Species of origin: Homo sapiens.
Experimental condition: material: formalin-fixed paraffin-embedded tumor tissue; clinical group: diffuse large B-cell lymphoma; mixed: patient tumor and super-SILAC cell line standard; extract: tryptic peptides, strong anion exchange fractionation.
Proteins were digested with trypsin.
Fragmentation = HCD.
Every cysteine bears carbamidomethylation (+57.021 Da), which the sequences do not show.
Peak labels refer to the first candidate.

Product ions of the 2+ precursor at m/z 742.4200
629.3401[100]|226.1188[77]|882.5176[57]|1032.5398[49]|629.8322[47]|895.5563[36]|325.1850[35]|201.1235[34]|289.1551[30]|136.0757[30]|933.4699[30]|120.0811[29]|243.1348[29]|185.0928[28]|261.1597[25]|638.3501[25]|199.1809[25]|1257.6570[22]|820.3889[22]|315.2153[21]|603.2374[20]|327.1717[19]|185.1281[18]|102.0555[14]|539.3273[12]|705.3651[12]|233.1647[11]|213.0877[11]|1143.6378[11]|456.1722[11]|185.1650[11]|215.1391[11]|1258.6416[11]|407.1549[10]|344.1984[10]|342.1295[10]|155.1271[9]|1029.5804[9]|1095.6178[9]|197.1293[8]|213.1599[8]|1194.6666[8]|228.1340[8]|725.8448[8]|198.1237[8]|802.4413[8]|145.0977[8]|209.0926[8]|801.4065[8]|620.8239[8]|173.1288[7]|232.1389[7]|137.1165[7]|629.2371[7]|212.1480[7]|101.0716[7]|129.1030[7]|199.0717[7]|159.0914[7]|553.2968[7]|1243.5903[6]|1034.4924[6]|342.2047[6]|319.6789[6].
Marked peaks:
| m/z | ion |
|---|---|
| 101.0716 | immonium Q |
| 159.0914 | immonium W |
| 199.1809 | a2 |
| 232.1389 | y2 |
| 325.1850 | internal PQV |
| 553.2968 | internal PQVLN[Deamidated] |
| 620.8239 | y11-NH3²⁺ |
| 705.3651 | y6 |
| 820.3889 | y7 |
| 933.4699 | y8 |
| 1032.5398 | y9 |
| 1257.6570 | y11 |
Proposed sequence: LLPQVLN[Deamidated]SWSIGR [very strong]
Modifications: deamidation on N7
Error: +4.0 ppm
Matched intensity: 20%
Protein match: Proline-, glutamic acid- and leucine-rich protein 1 (PELP1, Q8IZL8)
Residues: 401-413
Protein's organism: Homo sapiens
Precursor neutral mass: 1482.825 Da
Order taken from the database: P3-Q4, S8-I11, G12-R13